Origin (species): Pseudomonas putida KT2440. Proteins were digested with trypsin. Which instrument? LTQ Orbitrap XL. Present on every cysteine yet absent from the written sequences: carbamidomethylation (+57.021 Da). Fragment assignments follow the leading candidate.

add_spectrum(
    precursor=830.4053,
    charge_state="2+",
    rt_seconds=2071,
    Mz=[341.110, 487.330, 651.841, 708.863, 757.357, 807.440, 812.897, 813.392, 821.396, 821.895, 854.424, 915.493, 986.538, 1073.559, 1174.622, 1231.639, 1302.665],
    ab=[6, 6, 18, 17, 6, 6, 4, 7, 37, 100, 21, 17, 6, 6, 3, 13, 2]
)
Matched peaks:
341.110 → b3-NH3
487.330 → y4
651.841 → y13²⁺
757.357 → b15²⁺
821.396 → parent-H2O²⁺
821.895 → parent-NH3²⁺
915.493 → y8
986.538 → y9
1073.559 → y10
1174.622 → y11
1231.639 → y12
1302.665 → y13
Peptide: QNDAGTSAGQQDIARK
Probability: 99%
Chemical formula: C65H110N24O27 | Calculated mass: 1658.7972 Da | Matched intensity: 80% | Backbone bonds with an ion: 8 of 15 | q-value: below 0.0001 | Measured neutral mass: 1658.796 Da | Order not shown by the fragments: Q1-D3, G9-D12, I13-R15